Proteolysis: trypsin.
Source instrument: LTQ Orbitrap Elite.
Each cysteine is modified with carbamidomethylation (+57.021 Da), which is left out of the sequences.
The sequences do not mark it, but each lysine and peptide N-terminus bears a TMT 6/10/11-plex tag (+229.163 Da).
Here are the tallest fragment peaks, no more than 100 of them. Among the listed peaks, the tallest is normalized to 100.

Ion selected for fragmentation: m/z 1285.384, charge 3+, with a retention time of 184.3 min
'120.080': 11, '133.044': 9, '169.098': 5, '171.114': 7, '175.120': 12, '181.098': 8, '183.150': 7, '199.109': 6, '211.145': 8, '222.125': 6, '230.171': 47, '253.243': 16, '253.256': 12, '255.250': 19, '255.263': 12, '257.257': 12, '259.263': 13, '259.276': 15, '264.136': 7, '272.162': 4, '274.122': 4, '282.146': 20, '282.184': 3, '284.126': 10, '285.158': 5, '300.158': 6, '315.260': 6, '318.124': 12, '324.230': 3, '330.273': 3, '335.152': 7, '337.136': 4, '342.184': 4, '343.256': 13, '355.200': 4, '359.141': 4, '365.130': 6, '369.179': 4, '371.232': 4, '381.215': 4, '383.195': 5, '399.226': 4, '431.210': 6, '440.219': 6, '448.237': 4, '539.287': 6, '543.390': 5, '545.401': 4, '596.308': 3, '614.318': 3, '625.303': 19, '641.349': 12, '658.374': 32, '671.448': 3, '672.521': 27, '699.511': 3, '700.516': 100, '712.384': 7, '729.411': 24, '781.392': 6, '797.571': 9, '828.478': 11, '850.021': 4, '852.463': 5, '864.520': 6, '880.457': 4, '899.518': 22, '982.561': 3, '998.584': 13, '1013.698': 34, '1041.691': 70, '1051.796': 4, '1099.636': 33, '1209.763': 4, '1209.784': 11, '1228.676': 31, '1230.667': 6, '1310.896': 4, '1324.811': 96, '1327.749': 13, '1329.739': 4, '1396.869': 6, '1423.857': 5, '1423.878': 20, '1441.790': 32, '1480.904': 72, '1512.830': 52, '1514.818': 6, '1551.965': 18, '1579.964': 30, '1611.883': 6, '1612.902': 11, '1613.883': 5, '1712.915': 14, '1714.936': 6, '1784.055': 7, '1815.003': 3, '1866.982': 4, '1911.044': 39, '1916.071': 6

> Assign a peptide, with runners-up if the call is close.
LKPPFPADVGVFGCPTTVANVETVAVAPIICR 99%

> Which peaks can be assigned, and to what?
  175.120 y(1)
  335.152 y(2)
  448.237 y(3)
  658.374 y(5)
  729.411 y(6)
  828.478 y(7)
  899.518 y(8)
  998.584 y(9)
  1099.636 y(10)
  1228.676 y(11)
  1327.749 y(12)
  1441.790 y(13)
  1512.830 y(14)
  1611.883 y(15)
  1911.044 y(18)
  343.256 b(1)
  700.516 b(2)
  797.571 b(3)
  1041.691 b(5)
  1209.784 b(7)
  1324.811 b(8)
  1423.878 b(9)
  1480.904 b(10)
  1579.964 b(11)
  1784.055 b(13)
  318.124 y(2)-NH3
  431.210 y(3)-NH3
  641.349 y(5)-NH3
  712.384 y(6)-NH3
  315.260 a(1)
  672.521 a(2)
  1013.698 a(5)
  1551.965 a(11)
  169.098 internal-PA
  171.114 internal-VA
  181.098 internal-PT-H2O
  183.150 internal-PI-CO
  199.109 internal-PT
  211.145 internal-PI
  272.162 internal-TVA
  274.122 internal-IC
  282.146 internal-PTT-H2O
  282.184 internal-API
  284.126 internal-PAD
  285.158 internal-VAN
  300.158 internal-PTT
  324.230 internal-PII
  342.184 internal-PPF
  359.141 internal-CPT
  365.130 internal-FGC
  371.232 internal-TVAV
  383.195 internal-PADV
  399.226 internal-PTTV
  440.219 internal-PADVG
  539.287 internal-PADVGV
  625.303 internal-PPFPAD
  120.080 immonium F
  133.044 immonium C(cam)
  230.171 whole tag